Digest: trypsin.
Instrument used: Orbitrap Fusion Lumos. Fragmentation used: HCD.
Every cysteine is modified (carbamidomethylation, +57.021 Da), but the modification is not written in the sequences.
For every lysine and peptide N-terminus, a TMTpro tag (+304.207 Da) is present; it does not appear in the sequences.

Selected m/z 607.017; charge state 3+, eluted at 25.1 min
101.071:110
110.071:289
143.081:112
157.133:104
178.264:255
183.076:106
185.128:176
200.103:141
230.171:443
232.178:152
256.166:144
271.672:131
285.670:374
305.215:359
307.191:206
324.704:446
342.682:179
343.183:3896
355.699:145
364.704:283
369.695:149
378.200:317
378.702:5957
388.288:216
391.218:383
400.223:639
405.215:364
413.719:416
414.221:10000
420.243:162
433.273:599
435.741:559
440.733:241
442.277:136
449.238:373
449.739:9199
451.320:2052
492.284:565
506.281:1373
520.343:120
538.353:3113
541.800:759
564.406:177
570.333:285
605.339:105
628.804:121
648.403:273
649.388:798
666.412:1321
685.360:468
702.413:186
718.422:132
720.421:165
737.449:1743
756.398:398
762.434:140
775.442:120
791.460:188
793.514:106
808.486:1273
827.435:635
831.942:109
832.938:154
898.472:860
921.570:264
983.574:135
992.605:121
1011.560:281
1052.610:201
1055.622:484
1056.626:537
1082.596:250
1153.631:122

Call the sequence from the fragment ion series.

The precursor is at m/z 607.017, its charge is 3+, and its neutral mass is 1818.029 Da.

From a start of water plus a proton (19.018), the y ions read from the C-terminal end:
y1 451.320: +432.302 = K(+304.21)
y2 538.353: +87.033 = S
y3 666.412: +128.059 = Q
y4 737.449: +71.037 = A
y5 808.486: +71.037 = A
y6 921.570: +113.084 = L/I
y7 992.605: +71.035 = A
Taking the last y ion from MH+ leaves 826.43 = a gap (residues unknown)

From a start of one proton (1.007), the b ions read from the N-terminal end:
b1 433.273: +432.266 = Q with the terminal +304.21
b2 570.333: +137.060 = H
b3 685.360: +115.027 = D
b4 756.398: +71.038 = A
b5 827.435: +71.037 = A
b6 898.472: +71.037 = A
b7 1011.560: +113.088 = L/I
b8 1082.596: +71.036 = A
b9 1153.631: +71.035 = A
MH+ - H2O - last b ion: 647.39 = a gap (residues unknown)

With a calculated mass of 1818.024 Da, QHDAAALAAQSK is the matched peptide. Note that the steps do not separate L from I.

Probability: 0.99
Labelled peaks:
* 451.320 = y1 +K
* 538.353 = y2 +S
* 666.412 = y3 +Q
* 737.449 = y4 +A
* 808.486 = y5 +A
* 921.570 = y6 +L
* 992.605 = y7 +A
* 433.273 = b1 +Q
* 570.333 = b2 +H
* 285.670 = b2(2+)
* 685.360 = b3 +D
* 343.183 = b3(2+)
* 756.398 = b4 +A
* 378.702 = b4(2+)
* 827.435 = b5 +A
* 414.221 = b5(2+)
* 898.472 = b6 +A
* 449.739 = b6(2+)
* 1011.560 = b7 +L
* 506.281 = b7(2+)
* 1082.596 = b8 +A
* 541.800 = b8(2+)
* 1153.631 = b9 +A
* 520.343 = y2-H2O
* 648.403 = y3-H2O
* 649.388 = y3-NH3
* 324.704 = y3-H2O(2+)
* 720.421 = y4-NH3
* 791.460 = y5-NH3
* 369.695 = b4-H2O(2+)
* 405.215 = b5-H2O(2+)
* 440.733 = b6-H2O(2+)
* 143.081 = AA internal
* 157.133 = AL-CO internal
* 185.128 = AL internal
* 200.103 = AQ internal
* 256.166 = AAL internal
* 101.071 = immonium Q
* 110.071 = immonium H
* 305.215 = whole tag